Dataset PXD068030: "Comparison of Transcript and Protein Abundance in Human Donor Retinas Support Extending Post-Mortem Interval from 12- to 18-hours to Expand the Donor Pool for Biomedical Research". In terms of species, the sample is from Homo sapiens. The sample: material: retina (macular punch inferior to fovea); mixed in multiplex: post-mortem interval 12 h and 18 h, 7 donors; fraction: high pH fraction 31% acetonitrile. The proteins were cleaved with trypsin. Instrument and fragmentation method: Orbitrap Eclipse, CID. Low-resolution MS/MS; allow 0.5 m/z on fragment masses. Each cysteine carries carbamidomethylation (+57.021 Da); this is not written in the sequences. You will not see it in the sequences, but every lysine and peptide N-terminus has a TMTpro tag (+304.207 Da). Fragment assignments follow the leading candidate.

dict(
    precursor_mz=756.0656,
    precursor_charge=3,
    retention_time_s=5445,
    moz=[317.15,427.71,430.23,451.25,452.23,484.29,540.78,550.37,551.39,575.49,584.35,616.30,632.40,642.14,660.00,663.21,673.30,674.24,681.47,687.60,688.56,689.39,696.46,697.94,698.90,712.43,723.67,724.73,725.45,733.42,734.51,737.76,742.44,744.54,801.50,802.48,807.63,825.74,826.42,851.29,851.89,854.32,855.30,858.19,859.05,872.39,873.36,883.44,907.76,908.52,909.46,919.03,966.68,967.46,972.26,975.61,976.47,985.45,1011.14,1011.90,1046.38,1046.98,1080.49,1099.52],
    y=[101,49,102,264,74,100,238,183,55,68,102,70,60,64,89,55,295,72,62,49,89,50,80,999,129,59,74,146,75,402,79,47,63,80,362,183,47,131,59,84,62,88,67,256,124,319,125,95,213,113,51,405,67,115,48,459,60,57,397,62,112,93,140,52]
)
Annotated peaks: y3 at 317.15; y4 at 430.23; y11^2 at 550.37; y6 at 616.30; b9-H2O^2 at 632.40; y7 at 673.30; y7 M+1 at 674.24; b10^2 at 697.94; b11^2 at 733.42; y15^2 at 742.44; y8 at 801.50; y8 M+1 at 802.48; b13^2 at 825.74; y17^2 at 851.29; b5 at 854.32; y9 at 872.39; y9 M+1 at 873.36; b14^2 at 883.44; b15^2 at 919.03; b6 at 967.46; b16^2 at 975.61; y10 at 985.45; b17^2 at 1011.14; b18^2 at 1046.38; b7 at 1080.49; y11 at 1099.52
Sequences that fit:
* EMSMALLSNLAQGDALAAR (0.99)
PTMs: only the fixed ones
Chemical formula: C89[13C]7H165N25[15N]2O31S2
Calculated monoisotopic mass: 2265.1782 Da
Precursor error: -1.4 ppm
Matched intensity: 61%
Backbone bonds with an ion: 16 of 18
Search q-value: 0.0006
Taxon: Homo sapiens
Measured neutral mass: 2265.175 Da
Order taken from the database: E1-M2, S3-M4